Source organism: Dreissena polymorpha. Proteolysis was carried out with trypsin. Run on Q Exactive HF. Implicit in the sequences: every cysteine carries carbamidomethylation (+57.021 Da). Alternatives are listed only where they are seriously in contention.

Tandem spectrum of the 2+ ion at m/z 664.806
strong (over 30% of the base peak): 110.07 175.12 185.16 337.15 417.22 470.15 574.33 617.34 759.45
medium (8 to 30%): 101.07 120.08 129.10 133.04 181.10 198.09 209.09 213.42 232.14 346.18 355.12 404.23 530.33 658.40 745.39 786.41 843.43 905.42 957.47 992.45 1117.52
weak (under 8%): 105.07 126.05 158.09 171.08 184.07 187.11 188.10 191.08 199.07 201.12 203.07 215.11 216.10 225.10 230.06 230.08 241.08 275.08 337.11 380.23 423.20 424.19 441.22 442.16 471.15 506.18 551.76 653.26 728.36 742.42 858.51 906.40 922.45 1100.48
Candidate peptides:
- (pyro)-QPQSCQSIANGR (99%)
PTMs: cyclisation to pyroglutamate on the N-terminus
Elemental formula: C52H85N19O20S
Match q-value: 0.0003
Measured neutral mass: 1327.597 Da
Residues the ladder does not order: Q1-P2, S7-I8
Interpreted peaks:
m/z 101.07: Q immonium
m/z 133.04: C(cam) immonium
m/z 158.09: y_1-NH3
m/z 175.12: y_1
m/z 181.10: a_2
m/z 191.08: b_2-H2O
m/z 209.09: b_2
m/z 215.11: y_2-NH3
m/z 232.14: y_2
m/z 337.15: b_3
m/z 346.18: y_3
m/z 417.22: y_4
m/z 424.19: b_4
m/z 551.76: y_10-H2O++
m/z 617.34: y_6
m/z 728.36: y_7-NH3
m/z 745.39: y_7
m/z 905.42: y_8
m/z 992.45: y_9